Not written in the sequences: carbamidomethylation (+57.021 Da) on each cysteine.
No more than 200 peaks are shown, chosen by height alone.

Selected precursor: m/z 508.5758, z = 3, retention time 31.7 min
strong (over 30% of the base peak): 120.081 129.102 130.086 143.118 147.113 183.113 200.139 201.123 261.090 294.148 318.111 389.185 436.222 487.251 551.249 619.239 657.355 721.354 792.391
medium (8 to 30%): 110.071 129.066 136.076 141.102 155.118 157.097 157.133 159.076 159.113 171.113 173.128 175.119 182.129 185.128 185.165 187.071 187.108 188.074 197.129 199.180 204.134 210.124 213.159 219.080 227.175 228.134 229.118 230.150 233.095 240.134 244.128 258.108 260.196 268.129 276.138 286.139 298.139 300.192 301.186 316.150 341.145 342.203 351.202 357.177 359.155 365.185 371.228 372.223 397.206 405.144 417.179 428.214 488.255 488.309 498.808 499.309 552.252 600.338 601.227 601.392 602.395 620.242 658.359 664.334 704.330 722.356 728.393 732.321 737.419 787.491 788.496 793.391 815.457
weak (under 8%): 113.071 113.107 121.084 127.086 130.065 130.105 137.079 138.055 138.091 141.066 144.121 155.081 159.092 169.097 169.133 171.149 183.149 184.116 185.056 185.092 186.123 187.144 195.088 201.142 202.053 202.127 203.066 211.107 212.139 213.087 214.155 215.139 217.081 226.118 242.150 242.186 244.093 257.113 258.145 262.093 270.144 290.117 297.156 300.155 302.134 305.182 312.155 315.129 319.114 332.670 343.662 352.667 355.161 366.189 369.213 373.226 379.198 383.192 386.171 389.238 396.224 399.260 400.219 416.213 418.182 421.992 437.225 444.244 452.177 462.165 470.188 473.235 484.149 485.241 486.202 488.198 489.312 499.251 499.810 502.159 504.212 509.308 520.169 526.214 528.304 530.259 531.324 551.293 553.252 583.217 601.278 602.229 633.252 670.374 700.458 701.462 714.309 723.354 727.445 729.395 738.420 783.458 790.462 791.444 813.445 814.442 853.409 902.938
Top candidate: MEGVSDIAGIDAAM[Oxidation]K
Reliability: 99%
Other possibilities: none
Modified residues: oxidation on M14
Intensity explained: 50%
Bonds covered: 13 of 14
Measured neutral mass: 1522.706 Da
Stretches of unproven order: M1-E2
Assigned peaks:
129.102: y1-H2O
130.086: y1-NH3
130.105: y1-H2O iso1
147.113: y1
226.118: int GVS-H2O
230.150: y2-CH4SO
233.095: a2
242.150: int IAG
244.128: int GVS
258.108: int DAA
261.090: b2
262.093: b2 iso1
268.129: int EGV-H2O
276.138: y2-H2O
286.139: int EGV
290.117: a3
294.148: y2
298.139: int SDI-H2O
300.155: int DIA
301.186: y3-CH4SO
302.134: int VSD
316.150: int SDI
318.111: b3
319.114: b3 iso1
332.670: y6(2+)
352.667: y7-NH3(2+)
357.177: int DIAG
359.155: int GVSD
365.185: y3
366.189: y3 iso1
372.223: y4-CH4SO
373.226: y4-CH4SO iso1
389.185: a4
405.144: int DAAM[Oxidation]
417.179: b4
418.182: b4 iso1
436.222: y4
437.225: y4 iso1
486.202: b5-H2O
487.251: y5-CH4SO
488.255: y5-CH4SO iso1
504.212: b5
551.249: y5
552.252: y5 iso1
553.252: y5 iso2
600.338: y6-CH4SO
601.227: b6-H2O
602.229: b6-H2O iso1
619.239: b6
620.242: b6 iso1
657.355: y7-CH4SO
658.359: y7-CH4SO iso1
664.334: y6
704.330: y7-NH3
714.309: b7-H2O
721.354: y7
722.356: y7 iso1
723.354: y7 iso2
728.393: y8-CH4SO
729.395: y8-CH4SO iso1
732.321: b7
792.391: y8
793.391: y8 iso1

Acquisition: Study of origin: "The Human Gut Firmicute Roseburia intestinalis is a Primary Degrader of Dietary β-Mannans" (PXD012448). The origin of the sample is Roseburia intestinalis L1-82. Mid-exponential cultures; bead-beating lysis, TCA precipitation, SDS-PAGE cut into five slices, in-gel tryptic digestion, C18 ZipTip desalting; nanoLC-MS/MS on Q Exactive; MaxQuant label-free quantification. Recorded for this sample: strain: L1-82; genome: PRJNA30005; medium: YCFA with 0.5% glucose; time: mid-exponential phase. Proteins were proteolysed with trypsin. Tandem mass spectra were obtained on Q Exactive by means of HCD fragmentation.